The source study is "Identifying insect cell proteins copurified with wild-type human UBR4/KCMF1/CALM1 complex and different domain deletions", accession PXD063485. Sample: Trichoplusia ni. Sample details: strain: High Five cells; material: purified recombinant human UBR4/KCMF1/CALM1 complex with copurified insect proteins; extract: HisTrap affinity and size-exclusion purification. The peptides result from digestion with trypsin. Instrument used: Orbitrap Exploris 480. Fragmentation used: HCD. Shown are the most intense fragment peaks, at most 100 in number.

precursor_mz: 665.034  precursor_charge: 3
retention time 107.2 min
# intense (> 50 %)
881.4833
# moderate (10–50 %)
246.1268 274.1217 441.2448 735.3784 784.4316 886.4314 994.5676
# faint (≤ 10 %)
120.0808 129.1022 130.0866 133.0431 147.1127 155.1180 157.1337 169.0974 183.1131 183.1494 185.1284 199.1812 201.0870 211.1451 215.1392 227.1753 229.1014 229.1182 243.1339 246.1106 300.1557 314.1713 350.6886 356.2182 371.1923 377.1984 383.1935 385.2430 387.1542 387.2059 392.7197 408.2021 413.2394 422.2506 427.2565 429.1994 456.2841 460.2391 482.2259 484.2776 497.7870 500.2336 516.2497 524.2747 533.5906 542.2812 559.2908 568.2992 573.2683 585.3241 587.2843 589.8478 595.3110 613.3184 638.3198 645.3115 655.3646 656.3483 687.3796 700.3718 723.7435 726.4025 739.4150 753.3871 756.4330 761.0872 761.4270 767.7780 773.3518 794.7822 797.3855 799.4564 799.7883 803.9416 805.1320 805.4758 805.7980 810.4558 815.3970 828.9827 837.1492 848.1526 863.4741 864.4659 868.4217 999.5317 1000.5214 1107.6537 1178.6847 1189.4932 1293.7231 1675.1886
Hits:
#1 C[Carbamidomethyl]LIEALDAILPPARPTDK: 99%
Modified residues: carbamidomethylation on C1
Theoretical neutral mass: 1992.0714 Da
Bonds covered: 13 of 17
Neutral mass: 1992.080 Da
Stretches of unproven order: C1-L2, A13-R14, P15-D17
Peak annotations: 129.1022 (y1-H2O) | 130.0866 (y1-NH3) | 133.0431 (a1) | 147.1127 (y1) | 157.1337 (AL-CO internal) | 169.0974 (PA internal) | 183.1494 (LP-CO internal) | 185.1284 (AL internal) | 199.1812 (LI-CO internal) | 201.0870 (EA internal) | 211.1451 (LP internal) | 215.1392 (IE-CO internal) | 227.1753 (LI internal) | 229.1182 (LD internal) | 243.1339 (IE internal) | 246.1268 (a2) | 274.1217 (b2) | 300.1557 (ALD internal) | 314.1713 (IEA internal) | 356.2182 (LIE internal) | 371.1923 (ALDA internal) | 387.2059 (b3) | 392.7197 (y7²⁺) | 413.2394 (LDAI internal) | 422.2506 (PPAR internal) | 427.2565 (LIEA internal) | 429.1994 (EALD internal) | 441.2448 (y8²⁺) | 460.2391 (y4) | 497.7870 (y9²⁺) | 516.2497 (b4) | 559.2908 (a5) | 587.2843 (b5) | 589.8478 (y11²⁺) | 687.3796 (y6) | 700.3718 (b6) | 739.4150 (y14²⁺) | 784.4316 (y7) | 797.3855 (b7-H2O) | 803.9416 (y15²⁺) | 815.3970 (b7) | 863.4741 (y8-H2O) | 864.4659 (y8-NH3) | 868.4217 (b8-H2O) | 881.4833 (y8) | 886.4314 (b8) | 994.5676 (y9) | 1107.6537 (y10) | 1178.6847 (y11) | 1293.7231 (y12)